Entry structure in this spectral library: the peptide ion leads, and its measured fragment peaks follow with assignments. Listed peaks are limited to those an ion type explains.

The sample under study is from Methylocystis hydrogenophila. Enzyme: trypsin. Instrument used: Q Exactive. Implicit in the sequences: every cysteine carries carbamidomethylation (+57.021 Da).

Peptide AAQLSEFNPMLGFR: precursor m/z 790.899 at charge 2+
115.0868 111 a2
120.0811 70 F immonium
143.0815 229 b2
175.1188 108 y1
200.1031 124 int AQ
214.1550 98 int QL-CO
217.1367 139 int ML-CO
242.1500 96 int QL
245.1318 52 int ML
271.1400 712 b3
379.2084 219 y3
384.2253 106 b4
492.2940 78 y4
710.8535 91 y12-H2O(2+)
720.3856 523 y6
834.4288 330 y7
981.4964 513 y8
1110.5398 353 y9
1179.5659 58 y10-H2O
1197.5717 999 y10
1310.6566 428 y11
Confidence: 0.99

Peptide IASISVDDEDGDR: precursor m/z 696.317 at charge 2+
157.1335 281 a2
173.1284 314 int SI-CO
175.1190 167 y1
185.1285 444 b2
201.1233 129 int SI
254.1496 446 b3-H2O
272.1602 352 b3
288.1551 58 int SIS
347.1673 346 y3
367.2336 133 b4-H2O
462.1934 125 y4
591.2363 184 y5
595.2525 59 y11-H2O(2+)
706.2635 198 y6
821.2905 434 y7
920.3580 282 y8
1007.3905 999 y9
1120.4752 143 y10
1207.5070 339 y11
1278.5417 116 y12
Confidence: 0.99

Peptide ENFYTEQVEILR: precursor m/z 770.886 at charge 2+
120.0811 607 F immonium
136.0758 334 Y immonium
175.1192 201 y1
216.0979 66 a2
226.0824 255 b2-H2O
244.0929 619 b2
288.2034 126 y2
373.1512 225 b3-H2O
391.1617 232 b3
401.2876 127 y3
530.3304 224 y4
536.2159 46 b4-H2O
629.3994 220 y5
757.4588 304 y6
868.4880 47 y7-H2O
886.4999 435 y7
970.5217 51 y8-NH3
987.5472 999 y8
1132.5963 45 y9-H2O
1150.6117 587 y9
1297.6821 202 y10
Confidence: 0.99